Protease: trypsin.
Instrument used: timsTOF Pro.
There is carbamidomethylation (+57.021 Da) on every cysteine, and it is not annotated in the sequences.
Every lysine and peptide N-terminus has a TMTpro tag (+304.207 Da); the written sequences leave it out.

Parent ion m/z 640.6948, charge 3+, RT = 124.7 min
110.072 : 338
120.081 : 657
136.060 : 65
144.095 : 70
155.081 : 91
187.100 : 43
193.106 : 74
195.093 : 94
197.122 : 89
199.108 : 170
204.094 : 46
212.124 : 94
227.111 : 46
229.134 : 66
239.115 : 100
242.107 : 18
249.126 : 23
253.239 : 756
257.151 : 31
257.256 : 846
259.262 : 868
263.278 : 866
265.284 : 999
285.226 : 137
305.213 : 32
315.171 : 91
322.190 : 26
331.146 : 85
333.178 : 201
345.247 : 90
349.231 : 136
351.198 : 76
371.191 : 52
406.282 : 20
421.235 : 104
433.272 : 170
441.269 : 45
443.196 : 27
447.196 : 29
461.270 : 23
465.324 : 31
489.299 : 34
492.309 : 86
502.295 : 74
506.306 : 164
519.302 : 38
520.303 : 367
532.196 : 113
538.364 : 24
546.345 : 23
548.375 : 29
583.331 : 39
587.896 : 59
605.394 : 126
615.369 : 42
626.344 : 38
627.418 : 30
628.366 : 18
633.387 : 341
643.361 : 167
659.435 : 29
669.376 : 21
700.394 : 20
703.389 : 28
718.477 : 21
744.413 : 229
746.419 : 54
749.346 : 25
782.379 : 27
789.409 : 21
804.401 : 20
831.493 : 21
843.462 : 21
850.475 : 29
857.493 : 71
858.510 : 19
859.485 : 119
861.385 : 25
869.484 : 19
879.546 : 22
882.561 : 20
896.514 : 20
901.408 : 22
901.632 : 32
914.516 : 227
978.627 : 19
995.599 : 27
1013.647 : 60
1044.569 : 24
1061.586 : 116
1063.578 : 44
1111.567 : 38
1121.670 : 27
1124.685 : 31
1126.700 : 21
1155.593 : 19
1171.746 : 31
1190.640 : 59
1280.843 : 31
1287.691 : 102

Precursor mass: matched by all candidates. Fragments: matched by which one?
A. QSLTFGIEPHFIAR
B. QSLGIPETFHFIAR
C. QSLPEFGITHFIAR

The answer is C, QSLPEFGITHFIAR. Ion matches (b and y): 8 for A, 8 for B and 14 for C.

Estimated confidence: confident
Peak identities:
506.31  y4
643.36  y5
322.19  y5++
744.41  y6
857.49  y7
914.52  y8
1061.59  y9
1190.64  y10
1287.69  y11
433.27  b1
520.30  b2
633.39  b3
859.49  b5
1063.58  b7
229.13  y2-NH3
626.34  y5-NH3
896.51  y8-H2O
1044.57  y9-NH3
502.30  b2-H2O
615.37  b3-H2O
492.31  a2
605.39  a3
831.49  a5
110.07  H immonium
120.08  F immonium
305.21  intact tag